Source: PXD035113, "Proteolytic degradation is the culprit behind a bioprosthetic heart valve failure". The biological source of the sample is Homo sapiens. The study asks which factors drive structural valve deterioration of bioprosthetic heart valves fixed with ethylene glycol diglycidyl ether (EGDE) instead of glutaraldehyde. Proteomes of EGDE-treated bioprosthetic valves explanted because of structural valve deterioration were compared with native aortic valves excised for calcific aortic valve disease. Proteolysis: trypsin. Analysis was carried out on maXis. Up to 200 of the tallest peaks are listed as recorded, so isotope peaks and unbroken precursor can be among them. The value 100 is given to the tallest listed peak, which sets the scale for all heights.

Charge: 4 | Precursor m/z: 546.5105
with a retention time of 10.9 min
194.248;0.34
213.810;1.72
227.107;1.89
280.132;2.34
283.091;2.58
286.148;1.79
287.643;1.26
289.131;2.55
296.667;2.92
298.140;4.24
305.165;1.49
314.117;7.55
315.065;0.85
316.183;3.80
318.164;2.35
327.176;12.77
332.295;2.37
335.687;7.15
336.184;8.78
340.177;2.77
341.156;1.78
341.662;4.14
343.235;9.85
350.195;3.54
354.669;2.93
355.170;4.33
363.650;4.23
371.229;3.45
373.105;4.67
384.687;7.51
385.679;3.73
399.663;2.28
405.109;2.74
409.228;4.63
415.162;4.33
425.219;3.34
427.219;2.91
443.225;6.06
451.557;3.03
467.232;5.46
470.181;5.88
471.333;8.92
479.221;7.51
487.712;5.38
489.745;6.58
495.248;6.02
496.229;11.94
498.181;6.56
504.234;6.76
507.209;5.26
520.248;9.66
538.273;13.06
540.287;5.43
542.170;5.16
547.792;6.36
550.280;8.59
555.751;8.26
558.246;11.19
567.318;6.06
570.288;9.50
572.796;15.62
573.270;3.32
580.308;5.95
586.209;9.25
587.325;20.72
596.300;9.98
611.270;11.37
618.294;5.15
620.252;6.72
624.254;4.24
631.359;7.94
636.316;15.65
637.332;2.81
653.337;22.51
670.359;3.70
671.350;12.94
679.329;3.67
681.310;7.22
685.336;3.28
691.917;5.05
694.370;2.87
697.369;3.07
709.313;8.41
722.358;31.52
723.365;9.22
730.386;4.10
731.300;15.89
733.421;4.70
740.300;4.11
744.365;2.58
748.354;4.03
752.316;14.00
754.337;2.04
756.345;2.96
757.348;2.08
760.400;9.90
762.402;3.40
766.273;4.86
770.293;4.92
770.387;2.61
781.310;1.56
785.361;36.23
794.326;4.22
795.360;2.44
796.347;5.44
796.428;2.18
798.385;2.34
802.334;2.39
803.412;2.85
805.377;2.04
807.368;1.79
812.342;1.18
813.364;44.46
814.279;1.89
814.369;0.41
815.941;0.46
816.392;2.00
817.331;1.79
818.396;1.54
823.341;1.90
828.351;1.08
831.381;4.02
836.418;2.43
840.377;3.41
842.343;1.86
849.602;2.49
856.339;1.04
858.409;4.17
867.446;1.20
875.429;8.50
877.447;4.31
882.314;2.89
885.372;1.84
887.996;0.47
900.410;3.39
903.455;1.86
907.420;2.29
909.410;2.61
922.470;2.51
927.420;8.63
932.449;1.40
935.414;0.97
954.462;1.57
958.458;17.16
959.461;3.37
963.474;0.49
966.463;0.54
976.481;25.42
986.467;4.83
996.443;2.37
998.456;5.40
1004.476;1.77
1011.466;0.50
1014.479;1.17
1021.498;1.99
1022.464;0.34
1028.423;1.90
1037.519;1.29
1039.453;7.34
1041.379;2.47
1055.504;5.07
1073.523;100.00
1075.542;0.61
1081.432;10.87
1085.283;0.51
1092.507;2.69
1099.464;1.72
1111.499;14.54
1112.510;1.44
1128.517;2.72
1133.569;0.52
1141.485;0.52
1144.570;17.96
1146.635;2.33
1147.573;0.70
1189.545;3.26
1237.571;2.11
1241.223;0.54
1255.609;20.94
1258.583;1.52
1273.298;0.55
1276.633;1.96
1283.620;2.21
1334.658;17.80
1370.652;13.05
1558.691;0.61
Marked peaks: nothing assigned
Peptide: unassigned
Neutral mass: 2182.013 Da